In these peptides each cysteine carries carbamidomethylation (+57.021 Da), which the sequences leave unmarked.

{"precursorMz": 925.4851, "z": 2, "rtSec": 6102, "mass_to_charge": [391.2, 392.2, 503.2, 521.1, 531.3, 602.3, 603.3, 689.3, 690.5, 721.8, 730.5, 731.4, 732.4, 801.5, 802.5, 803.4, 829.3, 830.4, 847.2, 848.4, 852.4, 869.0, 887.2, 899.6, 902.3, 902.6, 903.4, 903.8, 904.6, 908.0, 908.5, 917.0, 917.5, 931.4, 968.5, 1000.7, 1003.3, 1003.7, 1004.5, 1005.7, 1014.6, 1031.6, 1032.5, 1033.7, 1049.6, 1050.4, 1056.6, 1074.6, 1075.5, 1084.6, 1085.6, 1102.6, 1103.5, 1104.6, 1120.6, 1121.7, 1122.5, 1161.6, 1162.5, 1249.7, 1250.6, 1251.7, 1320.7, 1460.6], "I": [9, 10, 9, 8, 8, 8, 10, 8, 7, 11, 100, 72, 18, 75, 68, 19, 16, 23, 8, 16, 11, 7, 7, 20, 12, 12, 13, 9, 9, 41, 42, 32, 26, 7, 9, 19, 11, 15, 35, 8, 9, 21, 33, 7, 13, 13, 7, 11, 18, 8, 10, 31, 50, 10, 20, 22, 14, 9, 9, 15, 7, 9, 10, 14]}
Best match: AAAVFAASSATTAPLEMLK - 0.99
Modifications: none
Elemental formula: C82H136N20O26S
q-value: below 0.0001
Source protein: Sugar phosphate transporter domain-containing protein (AB1Y20_016946, A0AB34IBM8)
Organism: Prymnesium parvum
Measured neutral mass: 1848.956 Da
Explained peaks:
m/z 730.5: y6
m/z 801.5: y7
m/z 1102.6: b13-H2O
m/z 1031.6: b12-H2O
m/z 1120.6: b13
m/z 829.3: b10-H2O
m/z 1003.7: y9
m/z 1049.6: b12
m/z 902.6: y8
m/z 1074.6: y10
m/z 1161.6: y11
m/z 391.2: y3
m/z 503.2: y4-NH3 or a6
m/z 689.3: b8
m/z 531.3: b6
m/z 602.3: b7
m/z 931.4: b11-NH3
m/z 1056.6: y10-H2O

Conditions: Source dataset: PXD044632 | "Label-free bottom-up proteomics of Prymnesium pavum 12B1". The sample was obtained from Prymnesium parvum. Sample details: strain: 12B1; material: lyophilized cell pellet; extract: tryptic peptides (urea/SDS lysate). Digestion protease: trypsin. Fragmentation by CID; spectra measured on Orbitrap Fusion. Fragments were measured at unit resolution, so match them within 0.5 m/z.